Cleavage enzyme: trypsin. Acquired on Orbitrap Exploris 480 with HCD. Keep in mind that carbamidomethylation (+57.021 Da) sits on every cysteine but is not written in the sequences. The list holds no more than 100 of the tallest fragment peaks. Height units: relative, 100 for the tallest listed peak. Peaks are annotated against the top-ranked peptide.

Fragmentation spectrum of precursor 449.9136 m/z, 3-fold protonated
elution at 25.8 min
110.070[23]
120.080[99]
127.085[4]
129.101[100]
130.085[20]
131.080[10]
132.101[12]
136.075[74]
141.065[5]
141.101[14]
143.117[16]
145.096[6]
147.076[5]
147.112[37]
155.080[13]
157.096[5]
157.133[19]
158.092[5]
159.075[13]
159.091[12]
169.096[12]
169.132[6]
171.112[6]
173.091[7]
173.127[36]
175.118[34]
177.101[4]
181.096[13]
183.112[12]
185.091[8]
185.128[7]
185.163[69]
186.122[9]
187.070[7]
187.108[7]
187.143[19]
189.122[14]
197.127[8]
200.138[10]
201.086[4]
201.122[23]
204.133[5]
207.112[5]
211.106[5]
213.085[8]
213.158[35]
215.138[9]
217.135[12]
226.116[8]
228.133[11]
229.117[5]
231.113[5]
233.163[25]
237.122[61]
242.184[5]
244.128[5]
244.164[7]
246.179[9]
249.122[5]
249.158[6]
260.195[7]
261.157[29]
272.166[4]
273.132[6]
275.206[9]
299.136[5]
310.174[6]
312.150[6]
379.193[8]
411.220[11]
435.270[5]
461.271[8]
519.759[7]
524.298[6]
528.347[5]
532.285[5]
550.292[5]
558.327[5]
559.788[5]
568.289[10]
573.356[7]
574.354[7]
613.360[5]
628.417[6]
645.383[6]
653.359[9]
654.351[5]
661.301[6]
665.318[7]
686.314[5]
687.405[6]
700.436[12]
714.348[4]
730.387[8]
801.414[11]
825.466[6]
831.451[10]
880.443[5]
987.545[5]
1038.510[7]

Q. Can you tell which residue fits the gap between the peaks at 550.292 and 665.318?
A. The spacing comes out at 115.026. That corresponds to aspartate (D), residue mass 115.027.

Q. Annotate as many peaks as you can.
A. y1 +R 175.118, y3 +FI 435.270, y4 +D 550.292, y5 +D 665.318, y7 +SK 880.443, y9 +GT 1038.510, y9++ 519.759, y10++ +P 568.289, y10+++ 379.193, b2 +VI 213.158, y1-NH3 158.092, y4-H2O 532.285, a2 185.163, immonium F 120.080

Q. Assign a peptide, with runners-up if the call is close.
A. {"VIPGTSKDDFIR": "firm"}